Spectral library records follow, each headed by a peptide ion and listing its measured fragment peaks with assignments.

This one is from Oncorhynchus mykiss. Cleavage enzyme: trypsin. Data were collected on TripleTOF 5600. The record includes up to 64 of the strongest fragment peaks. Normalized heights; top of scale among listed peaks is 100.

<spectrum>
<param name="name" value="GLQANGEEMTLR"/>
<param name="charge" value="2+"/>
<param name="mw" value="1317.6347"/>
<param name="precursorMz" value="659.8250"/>
<mz_array>212.120 221.131 225.130 227.186 230.123 234.146 238.076 242.147 251.114 270.148 288.206 296.165 297.129 299.173 301.124 354.143 370.211 372.226 389.249 396.193 422.211 467.212 483.206 520.300 524.239 565.766 566.258 574.777 642.319 649.342 650.337 651.311 760.358 778.375 797.374 817.388 835.397 847.481 915.392 932.418 933.459 949.451 985.426 1002.456 1003.445 1020.481 1031.429 1041.557 1074.494 1092.528 1109.581 1130.546 1131.502 1140.594 1148.557 1171.521 1172.485 1196.561 1206.499 1304.605</mz_array>
<intensity_array>2 4 2 2 2 2 2 3 5 3 6 3 4 20 4 5 10 4 15 4 4 6 4 14 5 16 5 4 6 45 4 6 4 24 4 12 54 4 4 19 5 88 3 4 6 100 4 4 3 5 3 4 18 3 17 4 3 2 2 2</intensity_array>
<label>"" "" "" "" "" "" "" "" "" "" "y2" "" "" "b3" "" "" "b4" "y3-NH3" "y3" "" "" "" "" "y4" "b6-NH3" "y10-H2O 2+" "y10-NH3 2+" "y10 2+" "" "y5" "" "precursor-NH3 2+" "y6-H2O" "y6" "" "y7-H2O" "y7" "" "" "y8-NH3" "" "y8" "" "y9-H2O" "y9-NH3" "y9" "b10" "" "" "" "" "y10-H2O" "y10-NH3" "" "y10" "" "" "" "" ""</label>
</spectrum>
Estimated confidence: firm, 99%

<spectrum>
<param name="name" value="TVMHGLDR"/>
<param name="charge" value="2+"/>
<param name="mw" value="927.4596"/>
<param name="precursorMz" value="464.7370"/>
<mz_array>201.125 241.111 252.081 269.107 273.121 290.150 299.160 326.126 332.167 364.680 403.232 414.212 423.199 425.208 441.229 442.718 443.224 460.251 469.221 526.249 530.307 537.283 554.239 579.299 580.280 597.311 693.310 693.317 711.320 728.351 754.354 757.430 827.422 910.455 928.469</mz_array>
<intensity_array>15 3 2 10 2 3 18 2 2 23 3 4 4 1 4 1 3 50 5 1 5 1 2 1 3 54 2 3 3 86 5 2 1 3 100</intensity_array>
<label>"b2" "internal-MH-CO" "" "internal-MH" "y2-NH3" "y2" "y5 2+" "" "b3" "y6 2+" "y3" "y7 2+" "internal-HGLD" "" "a4" "" "y4-NH3" "y4" "b4" "b5" "" "" "" "y5-H2O" "y5-NH3" "y5" "" "" "y6-NH3" "y6" "b7" "" "y7" "" "precursor"</label>
</spectrum>
Estimated confidence: firm, 99%

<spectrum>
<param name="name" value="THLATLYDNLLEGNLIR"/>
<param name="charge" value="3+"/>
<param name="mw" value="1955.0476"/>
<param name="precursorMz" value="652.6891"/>
<mz_array>200.155 201.121 203.105 208.101 212.106 215.105 215.139 216.138 226.116 229.120 233.166 239.114 243.134 249.160 268.167 277.158 344.181 352.201 362.217 392.190 393.201 401.216 506.281 509.260 553.320 568.325 572.359 619.353 622.316 635.288 635.367 637.351 641.335 670.311 683.402 701.388 798.439 800.429 814.478 820.466 852.452 869.482 911.502 915.442 939.539 940.570 976.552 1012.454 1026.536 1027.558 1029.491 1039.610 1053.650 1124.600 1142.537 1142.605 1153.697 1154.669 1158.516 1164.679 1165.659 1300.753 1413.830 1669.915</mz_array>
<intensity_array>7 31 7 10 7 10 13 7 17 16 19 14 14 31 17 24 17 13 10 17 28 10 20 13 37 14 27 20 24 14 18 24 13 14 17 99 27 15 100 13 13 20 17 24 28 10 10 10 37 27 66 10 17 10 10 8 13 10 7 17 7 22 10 13</intensity_array>
<label>"" "" "" "" "" "" "" "" "" "" "" "b2" "" "" "" "" "" "b3" "" "" "" "" "b5-H2O" "" "" "" "y5" "b6-H2O" "" "" "" "" "" "" "" "y6" "" "b7" "y7" "" "" "" "" "b8" "" "" "" "b9-NH3" "" "" "b9" "" "" "" "" "b10" "" "" "" "" "" "" "" ""</label>
</spectrum>
Estimated confidence: firm, 99%

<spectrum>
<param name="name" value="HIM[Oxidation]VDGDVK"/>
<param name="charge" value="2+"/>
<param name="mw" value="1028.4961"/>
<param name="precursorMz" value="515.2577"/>
<mz_array>209.135 211.144 213.115 213.174 219.107 219.149 223.157 228.169 237.133 246.182 251.151 256.169 271.177 316.173 331.105 333.174 334.189 350.166 418.233 470.181 470.223 471.253 483.257 497.281 498.300 506.248 533.262 534.189 584.267 612.278 657.351 669.290 715.362 720.325 746.339 779.359 784.344 792.384 828.430 828.486 855.404 860.480 874.443 883.404 883.471 891.451 892.462 901.424 959.442 1070.508 1112.435 1140.524</mz_array>
<intensity_array>13 8 5 5 5 5 53 8 23 60 60 26 8 8 8 10 8 8 10 18 8 8 31 10 21 10 13 18 9 18 10 8 31 34 8 39 100 19 8 8 13 5 9 18 8 5 37 8 5 3 3 3</intensity_array>
<label>"" "" "" "" "" "" "a2" "" "" "y2" "b2" "" "" "" "" "" "b3-CH4SO" "" "y4" "" "" "" "precursor-CH4SO 2+" "" "" "precursor-H2O 2+" "y5" "" "" "b5" "" "b6" "y7-CH4SO" "" "" "y7" "b7" "" "" "" "a8" "" "y8-H2O" "b8" "" "" "y8" "" "" "" "" ""</label>
</spectrum>
Estimated confidence: firm, 99%